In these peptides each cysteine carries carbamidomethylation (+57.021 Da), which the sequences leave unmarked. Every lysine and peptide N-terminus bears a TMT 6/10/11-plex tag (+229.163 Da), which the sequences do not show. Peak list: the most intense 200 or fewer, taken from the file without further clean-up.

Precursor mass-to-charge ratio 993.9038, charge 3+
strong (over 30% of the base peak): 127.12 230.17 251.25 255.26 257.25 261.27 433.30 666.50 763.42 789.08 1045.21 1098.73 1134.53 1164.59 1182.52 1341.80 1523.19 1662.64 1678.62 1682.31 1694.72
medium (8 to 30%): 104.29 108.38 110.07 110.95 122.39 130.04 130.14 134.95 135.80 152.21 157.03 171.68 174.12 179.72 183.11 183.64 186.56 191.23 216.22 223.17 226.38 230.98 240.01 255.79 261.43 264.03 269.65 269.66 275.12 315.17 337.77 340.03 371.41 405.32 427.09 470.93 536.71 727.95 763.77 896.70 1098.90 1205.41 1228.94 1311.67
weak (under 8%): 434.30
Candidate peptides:
1. KIGIIDENLITFSSNLGTGDGK (confidence 90%)
Chemical formula: C124[13C]12H226N29[15N]3O41 | Calculated monoisotopic mass: 2978.6897 Da | Mass error: -0.0 ppm | Backbone bonds with an ion: 7 of 21 | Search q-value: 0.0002 | Observed mass: 2978.690 Da
Fragment ions:
| m/z | ion |
|---|---|
| 433.30 | y_2 |
| 763.42 | y_6 |
| 1164.59 | y_10 |
| 1311.67 | y_11 |
| 1098.73 | b_6 |
| 1341.80 | b_8 |
| 727.95 | b_9(2+) |
| 230.17 | cleaved tag |
| 127.12 | reporter |
| 130.14 | reporter |
| 434.30 | y_2 13C |

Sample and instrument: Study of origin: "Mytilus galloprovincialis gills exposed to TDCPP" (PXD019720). Species: Mytilus galloprovincialis. Protease for the digest: trypsin. Spectra were acquired on LTQ Orbitrap Elite.